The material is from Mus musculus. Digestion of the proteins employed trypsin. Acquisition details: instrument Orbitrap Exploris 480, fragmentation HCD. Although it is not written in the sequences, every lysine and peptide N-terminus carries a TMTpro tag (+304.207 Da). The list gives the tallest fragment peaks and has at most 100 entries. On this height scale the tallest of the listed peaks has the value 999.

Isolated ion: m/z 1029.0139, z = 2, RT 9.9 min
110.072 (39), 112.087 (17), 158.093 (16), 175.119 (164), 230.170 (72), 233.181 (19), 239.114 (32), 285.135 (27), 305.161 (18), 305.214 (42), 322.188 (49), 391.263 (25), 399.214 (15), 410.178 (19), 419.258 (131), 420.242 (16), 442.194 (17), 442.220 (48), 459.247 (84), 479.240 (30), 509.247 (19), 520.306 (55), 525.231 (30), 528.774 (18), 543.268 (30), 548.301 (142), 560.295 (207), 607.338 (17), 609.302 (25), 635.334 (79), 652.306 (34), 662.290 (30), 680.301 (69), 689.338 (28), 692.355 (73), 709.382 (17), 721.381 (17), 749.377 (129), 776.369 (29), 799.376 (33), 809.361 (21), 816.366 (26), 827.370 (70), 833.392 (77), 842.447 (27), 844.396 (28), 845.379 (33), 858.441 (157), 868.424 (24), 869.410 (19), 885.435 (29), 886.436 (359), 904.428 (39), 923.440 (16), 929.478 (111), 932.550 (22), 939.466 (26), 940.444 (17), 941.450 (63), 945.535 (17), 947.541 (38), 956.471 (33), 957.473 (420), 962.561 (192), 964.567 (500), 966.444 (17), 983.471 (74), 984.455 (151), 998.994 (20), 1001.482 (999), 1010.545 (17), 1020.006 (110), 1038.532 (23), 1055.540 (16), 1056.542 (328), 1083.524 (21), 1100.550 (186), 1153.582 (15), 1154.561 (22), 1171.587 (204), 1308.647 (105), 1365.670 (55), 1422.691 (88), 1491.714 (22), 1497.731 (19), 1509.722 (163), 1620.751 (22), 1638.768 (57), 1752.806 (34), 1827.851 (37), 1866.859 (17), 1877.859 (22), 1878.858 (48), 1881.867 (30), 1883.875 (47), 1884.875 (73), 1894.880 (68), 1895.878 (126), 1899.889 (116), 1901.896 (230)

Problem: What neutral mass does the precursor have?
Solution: Result 2056.013 Da; calc: (m/z − 1.00728) × 2.

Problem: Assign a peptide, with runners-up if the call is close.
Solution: NESGGHAVPAGSETHFR
Match confidence: confident, 99%
Close rivals: none close

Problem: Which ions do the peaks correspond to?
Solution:
y1 +R 175.12
y2 +F 322.19
y3 +H 459.25
y4 +T 560.30
y5 +E 689.34
y6 +S 776.37
y7 +G 833.39
y8 +A 904.43
y9 +P 1001.48
y10 +V 1100.55
y11 +A 1171.59
y12 +H 1308.65
y13 +G 1365.67
y14 +G 1422.69
y15 +S 1509.72
y16 +E 1638.77
b1 +N 419.26
b2 +E 548.30
b3 +S 635.33
b4 +G 692.36
b5 +G 749.38
b6 +H 886.44
b7 +A 957.47
b8 +V 1056.54
b8++ 528.77
b13 1497.73
b15++ +TH 868.42
y1-NH3 158.09
y2-NH3 305.16
y3-NH3 442.22
y4-NH3 543.27
y7-NH3 816.37
y9-H2O 983.47
y9-NH3 984.46
y10-NH3 1083.52
y11-NH3 1154.56
y15-H2O 1491.71
y16-H2O 1620.75
b6-NH3 869.41
b7-H2O 939.47
b7-NH3 940.44
b8-H2O 1038.53
a1 391.26
a2 520.31
a3 607.34
a5 721.38
a6 858.44
a7 929.48
precursor-H2O++ 1020.01
internal TH 239.11
internal HF 285.14
internal PAGSE 442.19
imm(H) 110.07
imm(R-NH3) 112.09
tag ion 305.21

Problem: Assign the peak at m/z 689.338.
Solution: Assignment for m/z 689.338: y5, i.e. the last 5 residues (ETHFR), charge 1+.

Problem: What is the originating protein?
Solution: BolA-like protein 1 (Bola1, Q9D8S9), residues 53 to 69.

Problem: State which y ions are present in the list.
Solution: y1, y2, y3, y4, y5, y6, y7, y8, y9, y10, y11, y12, y13, y14, y15 and y16.